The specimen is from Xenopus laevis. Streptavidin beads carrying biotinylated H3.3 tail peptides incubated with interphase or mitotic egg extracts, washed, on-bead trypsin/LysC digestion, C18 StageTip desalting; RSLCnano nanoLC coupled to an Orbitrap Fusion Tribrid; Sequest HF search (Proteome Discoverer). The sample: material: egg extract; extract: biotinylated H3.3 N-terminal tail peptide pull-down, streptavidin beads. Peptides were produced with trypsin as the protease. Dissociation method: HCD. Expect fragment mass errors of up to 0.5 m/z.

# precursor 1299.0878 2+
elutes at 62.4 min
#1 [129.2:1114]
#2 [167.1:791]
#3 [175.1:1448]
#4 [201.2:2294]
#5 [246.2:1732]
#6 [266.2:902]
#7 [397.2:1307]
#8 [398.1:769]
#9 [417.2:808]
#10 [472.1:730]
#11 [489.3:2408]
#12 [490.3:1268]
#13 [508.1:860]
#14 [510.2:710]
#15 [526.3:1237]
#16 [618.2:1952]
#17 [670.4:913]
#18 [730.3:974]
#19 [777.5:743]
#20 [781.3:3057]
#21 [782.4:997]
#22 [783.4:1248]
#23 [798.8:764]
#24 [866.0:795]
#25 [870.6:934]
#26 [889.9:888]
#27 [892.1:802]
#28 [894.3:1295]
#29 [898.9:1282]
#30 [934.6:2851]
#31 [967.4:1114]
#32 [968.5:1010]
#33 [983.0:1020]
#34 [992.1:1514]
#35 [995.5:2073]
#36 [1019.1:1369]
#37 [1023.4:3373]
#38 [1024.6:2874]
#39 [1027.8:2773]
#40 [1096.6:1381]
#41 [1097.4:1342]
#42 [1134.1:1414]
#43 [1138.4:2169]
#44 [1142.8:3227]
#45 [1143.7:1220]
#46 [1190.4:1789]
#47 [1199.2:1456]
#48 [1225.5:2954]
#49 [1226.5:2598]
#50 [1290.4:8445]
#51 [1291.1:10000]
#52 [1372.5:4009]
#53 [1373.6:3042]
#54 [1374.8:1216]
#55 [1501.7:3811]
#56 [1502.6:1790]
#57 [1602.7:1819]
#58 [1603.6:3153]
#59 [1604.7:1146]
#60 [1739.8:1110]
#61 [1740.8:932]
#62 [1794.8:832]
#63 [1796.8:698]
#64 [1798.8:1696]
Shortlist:
#1 SLLTEADAGHTEFSDEIYENEAR (0.99)
Modifications: none
Elemental formula: C110H165N29O44
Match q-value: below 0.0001
Stretches of unproven order: S1-L2, T4-A6, F13-S14, N20-E21
Fragment ions: 175.1 -> y1, 246.2 -> y2, 489.3 -> y4, 618.2 -> y5, 781.3 -> y6, 894.3 -> y7, 1023.4 -> y8, 1138.4 -> y9, 1372.5 -> y11, 1501.7 -> y12, 1602.7 -> y13, 1739.8 -> y14, 870.6 -> y14(2+), 1796.8 -> y15, 898.9 -> y15(2+), 934.6 -> y16(2+), 992.1 -> y17(2+), 1142.8 -> y20(2+), 1199.2 -> y21(2+), 201.2 -> b2, 730.3 -> b7, 995.5 -> b10, 1096.6 -> b11, 472.1 -> y4-17, 889.9 -> y15-18(2+), 983.0 -> y17-18(2+), 397.2 -> b4-18, 526.3 -> b5-18, 783.4 -> b8-18, 1798.8 -> b17-18, 967.4 -> a10, 1225.5 -> y10 or b12, 1290.4 -> precursor-18(2+), 782.4 -> y6 M+1, 1373.6 -> y11 M+1, 1502.6 -> y12 M+1, 1740.8 -> y14 M+1